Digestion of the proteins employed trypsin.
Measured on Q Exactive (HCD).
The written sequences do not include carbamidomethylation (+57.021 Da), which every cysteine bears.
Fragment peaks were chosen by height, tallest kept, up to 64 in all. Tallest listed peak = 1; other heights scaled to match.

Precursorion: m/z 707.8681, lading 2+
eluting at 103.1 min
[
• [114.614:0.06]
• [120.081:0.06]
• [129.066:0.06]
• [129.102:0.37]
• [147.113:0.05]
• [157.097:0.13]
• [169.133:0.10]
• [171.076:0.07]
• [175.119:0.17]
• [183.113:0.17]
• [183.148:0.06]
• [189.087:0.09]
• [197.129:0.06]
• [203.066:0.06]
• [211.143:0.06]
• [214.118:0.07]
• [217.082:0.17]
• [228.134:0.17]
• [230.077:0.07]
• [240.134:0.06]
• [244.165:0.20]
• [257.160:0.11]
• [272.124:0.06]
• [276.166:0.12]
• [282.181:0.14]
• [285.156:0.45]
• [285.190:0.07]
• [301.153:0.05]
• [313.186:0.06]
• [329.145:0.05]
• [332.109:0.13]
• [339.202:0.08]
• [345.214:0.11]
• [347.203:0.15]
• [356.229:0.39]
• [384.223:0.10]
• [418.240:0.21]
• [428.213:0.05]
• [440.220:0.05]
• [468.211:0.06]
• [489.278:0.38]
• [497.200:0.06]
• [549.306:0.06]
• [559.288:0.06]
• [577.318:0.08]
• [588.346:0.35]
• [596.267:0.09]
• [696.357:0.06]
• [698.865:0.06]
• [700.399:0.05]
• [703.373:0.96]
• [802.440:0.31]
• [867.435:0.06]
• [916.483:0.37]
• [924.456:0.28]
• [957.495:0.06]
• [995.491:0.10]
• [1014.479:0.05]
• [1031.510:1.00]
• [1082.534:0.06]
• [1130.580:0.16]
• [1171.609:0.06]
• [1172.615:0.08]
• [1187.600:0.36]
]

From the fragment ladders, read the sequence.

For the precursor at m/z 707.8681 in charge state 2+, the neutral mass is 1413.722 Da.

y ions read from the C-terminal end; the starting point is water plus a proton (19.018):
y1 175.119: +156.101 = R
y2 276.166: +101.047 = T
y3 347.203: +71.037 = A
y4 418.240: +71.037 = A
y5 489.278: +71.038 = A
y6 588.346: +99.068 = V
y7 703.373: +115.027 = D
y8 802.440: +99.067 = V
y9 916.483: +114.043 = N
y10 1031.510: +115.027 = D
y11 1130.580: +99.070 = V
y12 1187.600: +57.020 = G
From the last y ion to the whole peptide (MH+): 227.13 = a gap, perhaps A + R, or L/I + N, or Q + V

The b series goes from the N-terminus, and its starting value is a proton (1.007):
b? 129.066: +128.059 = a gap, perhaps Q, or A + G
b? 228.134: +99.068 = V
b? 285.156: +57.022 = G
b? 384.223: +99.067 = V

The steps fix {128.059}VGVDNVDVAAATR, where a mass stands for residues that they leave open.

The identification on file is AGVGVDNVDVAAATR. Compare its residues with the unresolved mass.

- AG: calculated 128.059, observed 128.059
The peptide's calculated mass is 1413.721 Da.

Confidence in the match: 99%
Fragment assignments: 129.066 = b2; 129.102 = int GV-CO; 157.097 = int GV; 175.119 = y1; 214.118 = int NV; 228.134 = b3; 230.077 = int DN; 257.160 = a4; 272.124 = int GVD; 276.166 = y2; 285.156 = b4; 313.186 = int GVGV; 329.145 = int VDN; 347.203 = y3; 356.229 = a5; 384.223 = b5; 418.240 = y4; 428.213 = int VDNV; 489.278 = y5; 588.346 = y6; 596.267 = b7-NH3; 698.865 = prec-H2O++; 703.373 = y7; 802.440 = y8; 916.483 = y9; 1014.479 = y10-NH3; 1031.510 = y10; 1130.580 = y11; 1187.600 = y12